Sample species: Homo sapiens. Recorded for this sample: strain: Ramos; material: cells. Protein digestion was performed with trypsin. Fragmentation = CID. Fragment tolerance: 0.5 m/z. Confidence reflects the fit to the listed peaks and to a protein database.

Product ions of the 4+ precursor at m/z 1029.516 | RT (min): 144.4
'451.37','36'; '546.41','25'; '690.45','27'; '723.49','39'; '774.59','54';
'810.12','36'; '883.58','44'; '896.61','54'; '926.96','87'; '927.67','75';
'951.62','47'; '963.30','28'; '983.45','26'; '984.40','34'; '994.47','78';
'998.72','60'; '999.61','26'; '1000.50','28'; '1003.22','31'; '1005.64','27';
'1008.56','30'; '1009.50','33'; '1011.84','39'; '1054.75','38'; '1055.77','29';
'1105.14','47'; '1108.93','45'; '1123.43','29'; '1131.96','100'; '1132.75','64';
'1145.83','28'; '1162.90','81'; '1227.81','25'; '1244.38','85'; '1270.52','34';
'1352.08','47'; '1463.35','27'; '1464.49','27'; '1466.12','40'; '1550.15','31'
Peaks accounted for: 1131.96 (b18^2), 1244.38 (y18^2), 1162.90 (y17^2), 774.59 (y4), 1352.08 (y20^2), 1105.14 (y16^2), 951.62 (b7), 883.58 (y12^2), 451.37 (y1), 810.12 (y11^2), 1009.50 (b16-18^2), 1550.15 (b25^2), 1000.50 (y6-17 or y23-18^3), 690.45 (b4), 983.45 (y14^2), 1227.81 (y8-17 or b9), 546.41 (y2-18)
Potential peptides:
  [+304.2071]-GQEAGGFFEDASQYDENLSFQDMNLSRPLLK[+304.2071]	0.90
Chemical formula: C169[13C]14H278N42[15N]4O59S | Theoretical neutral mass: 4114.0239 Da | Backbone bonds with an ion: 13 of 30 | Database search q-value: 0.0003 | Protein: Probable ATP-dependent RNA helicase DDX27 (DDX27, Q96GQ7) | Residues whose order the peaks leave open: G1-A4, G5-F7, F8-A11, S12-Q13, E16-N17, Q21-L25, S26-R27, P28-L30